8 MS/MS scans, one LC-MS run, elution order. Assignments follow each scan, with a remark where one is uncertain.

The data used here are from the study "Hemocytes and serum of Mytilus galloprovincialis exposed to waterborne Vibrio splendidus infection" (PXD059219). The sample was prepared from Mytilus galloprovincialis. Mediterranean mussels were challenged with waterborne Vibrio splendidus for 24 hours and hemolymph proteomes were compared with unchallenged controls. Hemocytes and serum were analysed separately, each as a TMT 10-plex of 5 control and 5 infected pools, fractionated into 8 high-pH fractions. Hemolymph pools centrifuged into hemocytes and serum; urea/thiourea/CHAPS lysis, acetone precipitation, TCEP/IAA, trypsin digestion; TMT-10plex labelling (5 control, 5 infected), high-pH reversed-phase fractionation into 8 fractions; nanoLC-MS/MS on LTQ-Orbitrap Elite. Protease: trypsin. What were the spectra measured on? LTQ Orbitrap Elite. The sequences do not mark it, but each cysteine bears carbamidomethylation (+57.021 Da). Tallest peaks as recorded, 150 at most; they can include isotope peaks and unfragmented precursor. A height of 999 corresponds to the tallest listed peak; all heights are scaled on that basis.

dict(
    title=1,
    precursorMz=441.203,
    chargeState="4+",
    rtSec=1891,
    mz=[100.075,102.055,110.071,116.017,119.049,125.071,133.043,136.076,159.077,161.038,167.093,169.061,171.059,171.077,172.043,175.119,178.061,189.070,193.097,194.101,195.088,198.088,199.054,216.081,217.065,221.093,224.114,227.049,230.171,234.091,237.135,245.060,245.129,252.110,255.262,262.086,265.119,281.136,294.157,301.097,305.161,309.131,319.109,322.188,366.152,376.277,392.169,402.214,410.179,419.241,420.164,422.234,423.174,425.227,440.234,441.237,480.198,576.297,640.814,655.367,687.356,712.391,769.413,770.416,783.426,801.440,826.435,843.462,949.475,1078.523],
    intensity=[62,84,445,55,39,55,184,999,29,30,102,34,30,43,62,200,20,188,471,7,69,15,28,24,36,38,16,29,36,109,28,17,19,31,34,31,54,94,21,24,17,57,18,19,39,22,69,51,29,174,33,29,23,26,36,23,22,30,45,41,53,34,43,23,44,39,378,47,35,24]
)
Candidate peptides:
#1 CTGYEGGGHGGGPRPFR: 0.99
Peak labels:
102.06,immonium E
110.07,immonium H
133.04,a(1)
136.08,immonium Y
159.08,int TG
167.09,int GH-CO
175.12,y(1)
193.10,int GY-CO
194.10,int GY-CO isotope
195.09,int GH
221.09,int GY
234.09,a(2)
245.13,int PF
252.11,int GGH
262.09,b(2)
301.10,b(3)-H2O
305.16,y(2)-NH3
309.13,int GGGH
319.11,b(3)
322.19,y(2)
402.21,y(3)-NH3
419.24,y(3)
422.23,y(8)++
576.30,y(12)++
640.81,y(13)++
655.37,y(5)-NH3
712.39,y(6)-NH3
769.41,y(7)-NH3
770.42,y(7)-NH3 isotope
826.44,y(8)-NH3
843.46,y(8)

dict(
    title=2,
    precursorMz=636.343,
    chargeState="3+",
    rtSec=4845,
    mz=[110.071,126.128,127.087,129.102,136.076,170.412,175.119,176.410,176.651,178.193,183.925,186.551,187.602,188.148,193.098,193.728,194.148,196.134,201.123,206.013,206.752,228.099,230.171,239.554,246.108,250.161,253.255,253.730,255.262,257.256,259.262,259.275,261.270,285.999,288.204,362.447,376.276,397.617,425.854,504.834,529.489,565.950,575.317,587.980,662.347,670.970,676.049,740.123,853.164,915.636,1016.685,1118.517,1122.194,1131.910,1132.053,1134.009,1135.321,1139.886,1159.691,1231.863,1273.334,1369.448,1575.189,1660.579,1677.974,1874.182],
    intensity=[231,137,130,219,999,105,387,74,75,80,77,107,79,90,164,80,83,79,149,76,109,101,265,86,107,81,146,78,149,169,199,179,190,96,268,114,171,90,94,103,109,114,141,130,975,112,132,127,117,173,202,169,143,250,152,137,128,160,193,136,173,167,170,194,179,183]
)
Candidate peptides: not identified

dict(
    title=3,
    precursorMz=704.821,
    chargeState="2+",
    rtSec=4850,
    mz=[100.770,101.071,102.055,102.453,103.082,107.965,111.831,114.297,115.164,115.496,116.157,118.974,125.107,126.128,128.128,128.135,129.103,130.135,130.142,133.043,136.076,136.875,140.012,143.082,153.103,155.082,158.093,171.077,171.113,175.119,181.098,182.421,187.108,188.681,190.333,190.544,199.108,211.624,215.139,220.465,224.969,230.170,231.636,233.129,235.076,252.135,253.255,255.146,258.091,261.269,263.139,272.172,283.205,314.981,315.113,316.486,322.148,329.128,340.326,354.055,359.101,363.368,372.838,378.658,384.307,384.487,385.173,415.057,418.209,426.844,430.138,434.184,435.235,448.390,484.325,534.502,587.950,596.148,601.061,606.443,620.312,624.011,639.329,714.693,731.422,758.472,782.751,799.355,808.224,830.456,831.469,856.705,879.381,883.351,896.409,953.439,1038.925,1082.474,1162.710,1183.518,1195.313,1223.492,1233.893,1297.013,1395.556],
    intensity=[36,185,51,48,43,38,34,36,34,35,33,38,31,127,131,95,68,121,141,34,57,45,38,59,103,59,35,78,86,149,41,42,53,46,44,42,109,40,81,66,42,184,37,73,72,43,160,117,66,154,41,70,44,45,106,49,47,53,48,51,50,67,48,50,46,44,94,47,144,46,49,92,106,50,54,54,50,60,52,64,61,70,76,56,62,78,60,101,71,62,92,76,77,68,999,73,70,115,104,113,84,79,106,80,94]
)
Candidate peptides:
#1 GAPTADPCGFPYR: 0.95
Peak labels:
101.07,a(2)
133.04,immonium C(cam)
136.08,immonium Y
158.09,y(1)-NH3
175.12,y(1)
315.11,int PCG
385.17,int PTAD
418.21,y(3)-NH3
430.14,int DPCG
435.24,y(3)
639.33,y(5)
799.36,y(6)
879.38,y(7)-NH3
896.41,y(7)
1082.47,y(9)
1183.52,y(10)

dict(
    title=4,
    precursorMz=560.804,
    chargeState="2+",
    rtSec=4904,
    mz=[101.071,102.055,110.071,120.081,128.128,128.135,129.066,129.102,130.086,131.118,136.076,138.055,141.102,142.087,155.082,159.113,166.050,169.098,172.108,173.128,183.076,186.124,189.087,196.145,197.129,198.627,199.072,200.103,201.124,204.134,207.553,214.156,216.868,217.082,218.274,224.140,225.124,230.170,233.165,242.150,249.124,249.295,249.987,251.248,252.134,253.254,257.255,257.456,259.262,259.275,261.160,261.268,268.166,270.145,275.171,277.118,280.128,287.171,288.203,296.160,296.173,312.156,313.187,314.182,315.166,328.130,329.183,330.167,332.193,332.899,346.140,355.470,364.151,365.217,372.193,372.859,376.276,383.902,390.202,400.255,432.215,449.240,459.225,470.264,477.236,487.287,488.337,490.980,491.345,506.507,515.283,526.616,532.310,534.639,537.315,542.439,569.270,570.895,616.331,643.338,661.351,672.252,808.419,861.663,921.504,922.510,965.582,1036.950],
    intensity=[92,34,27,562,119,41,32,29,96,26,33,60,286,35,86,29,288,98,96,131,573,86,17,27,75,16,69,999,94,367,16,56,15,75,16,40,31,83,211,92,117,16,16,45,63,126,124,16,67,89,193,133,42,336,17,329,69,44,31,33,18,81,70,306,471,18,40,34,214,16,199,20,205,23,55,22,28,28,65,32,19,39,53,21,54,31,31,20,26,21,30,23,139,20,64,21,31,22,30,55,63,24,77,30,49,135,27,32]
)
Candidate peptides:
#1 QAIEFLNTGK: 0.30
#2 QAIFELNTGK: 0.05
#3 something unlisted: 0.65
These differ by one swap of neighbours.
Peak labels (first sequence):
101.07,a(1)
102.06,immonium E
120.08,immonium F
129.10,y(1)-H2O
130.09,y(1)-NH3
172.11,a(2)
183.08,b(2)-NH3
186.12,y(2)-H2O
200.10,b(2)
204.13,y(2)
287.17,y(3)-H2O
296.16,b(3)-NH3
313.19,b(3)
329.18,int LNT
372.19,int IEF-H2O
390.20,int IEF
515.28,y(5)-NH3
532.31,y(5)
808.42,y(7)
921.50,y(8)

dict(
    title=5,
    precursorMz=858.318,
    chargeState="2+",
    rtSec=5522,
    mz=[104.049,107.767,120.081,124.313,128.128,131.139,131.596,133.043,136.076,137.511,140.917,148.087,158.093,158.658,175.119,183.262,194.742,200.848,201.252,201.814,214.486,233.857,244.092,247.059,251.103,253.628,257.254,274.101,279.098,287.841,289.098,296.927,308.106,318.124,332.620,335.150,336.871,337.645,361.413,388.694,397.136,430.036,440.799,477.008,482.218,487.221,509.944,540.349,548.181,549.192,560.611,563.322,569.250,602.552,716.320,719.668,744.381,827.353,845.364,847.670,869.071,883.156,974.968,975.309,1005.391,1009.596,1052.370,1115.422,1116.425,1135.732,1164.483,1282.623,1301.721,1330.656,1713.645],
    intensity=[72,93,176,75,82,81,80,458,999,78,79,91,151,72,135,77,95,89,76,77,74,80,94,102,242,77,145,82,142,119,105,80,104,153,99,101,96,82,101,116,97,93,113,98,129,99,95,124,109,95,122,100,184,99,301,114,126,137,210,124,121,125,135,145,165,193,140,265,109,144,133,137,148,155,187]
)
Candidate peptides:
#1 YDSGCQCEFSFCR: 0.99
Peak labels:
120.08,immonium F
133.04,immonium C(cam)
136.08,immonium Y
158.09,y(1)-NH3
175.12,y(1)
251.10,a(2)
279.10,b(2)
318.12,y(2)-NH3
335.15,y(2)
482.22,y(3)
569.25,y(4)
716.32,y(5)
827.35,y(6)-H2O
845.36,y(6)
1005.39,y(7)

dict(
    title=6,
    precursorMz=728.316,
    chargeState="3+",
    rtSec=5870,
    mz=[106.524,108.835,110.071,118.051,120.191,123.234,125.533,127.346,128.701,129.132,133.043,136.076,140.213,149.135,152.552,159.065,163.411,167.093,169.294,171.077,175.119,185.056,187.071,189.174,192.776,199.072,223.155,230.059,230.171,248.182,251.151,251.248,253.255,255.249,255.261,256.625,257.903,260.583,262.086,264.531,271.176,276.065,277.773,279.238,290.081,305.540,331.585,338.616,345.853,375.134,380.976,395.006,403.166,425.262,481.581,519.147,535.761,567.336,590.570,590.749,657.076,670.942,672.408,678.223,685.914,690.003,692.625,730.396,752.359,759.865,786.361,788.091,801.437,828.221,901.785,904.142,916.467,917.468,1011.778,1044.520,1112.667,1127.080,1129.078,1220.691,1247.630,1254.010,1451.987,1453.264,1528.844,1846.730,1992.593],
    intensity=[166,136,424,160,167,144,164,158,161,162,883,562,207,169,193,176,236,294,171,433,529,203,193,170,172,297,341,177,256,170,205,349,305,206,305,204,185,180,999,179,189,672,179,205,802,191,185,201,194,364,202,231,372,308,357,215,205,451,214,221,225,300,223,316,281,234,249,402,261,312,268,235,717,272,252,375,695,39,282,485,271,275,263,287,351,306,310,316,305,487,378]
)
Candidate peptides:
#1 CELCDVTCTGADAYAAHIR: 0.99
Peak labels:
110.07,immonium H
133.04,a(1)
136.08,immonium Y
175.12,y(1)
262.09,a(2)
271.18,y(2)-NH3
290.08,b(2)
375.13,int CDV
403.17,b(3)
425.26,y(3)
567.34,y(5)
678.22,b(5)
730.40,y(6)
801.44,y(7)
916.47,y(8)
917.47,y(8) isotope
1044.52,y(10)

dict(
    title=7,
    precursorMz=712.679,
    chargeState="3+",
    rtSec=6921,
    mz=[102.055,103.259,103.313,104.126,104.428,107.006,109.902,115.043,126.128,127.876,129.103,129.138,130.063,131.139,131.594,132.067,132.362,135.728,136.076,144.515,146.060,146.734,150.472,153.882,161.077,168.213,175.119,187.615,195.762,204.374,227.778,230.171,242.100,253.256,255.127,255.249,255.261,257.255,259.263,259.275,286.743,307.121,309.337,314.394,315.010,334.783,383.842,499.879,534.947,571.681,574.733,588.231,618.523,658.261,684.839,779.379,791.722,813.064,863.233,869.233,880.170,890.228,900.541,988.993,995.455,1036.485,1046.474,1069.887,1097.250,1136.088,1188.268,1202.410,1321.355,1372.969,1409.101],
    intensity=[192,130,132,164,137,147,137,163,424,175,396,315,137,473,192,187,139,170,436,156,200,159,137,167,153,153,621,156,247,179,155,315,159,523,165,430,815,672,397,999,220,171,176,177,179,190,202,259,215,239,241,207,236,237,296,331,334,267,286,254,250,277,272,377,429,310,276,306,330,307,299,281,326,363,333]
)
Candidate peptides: unidentified

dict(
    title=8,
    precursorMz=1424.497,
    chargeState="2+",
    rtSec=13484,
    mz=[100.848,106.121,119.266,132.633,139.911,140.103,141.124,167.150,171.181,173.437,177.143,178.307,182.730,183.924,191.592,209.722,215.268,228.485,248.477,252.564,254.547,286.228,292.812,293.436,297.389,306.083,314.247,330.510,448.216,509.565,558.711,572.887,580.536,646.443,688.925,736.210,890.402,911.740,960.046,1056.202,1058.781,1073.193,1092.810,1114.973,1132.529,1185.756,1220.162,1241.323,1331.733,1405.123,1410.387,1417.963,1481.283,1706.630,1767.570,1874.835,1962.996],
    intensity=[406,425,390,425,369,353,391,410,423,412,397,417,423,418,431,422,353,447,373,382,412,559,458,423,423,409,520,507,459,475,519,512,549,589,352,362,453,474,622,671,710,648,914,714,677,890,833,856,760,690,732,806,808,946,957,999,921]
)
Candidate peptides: no peptide assigned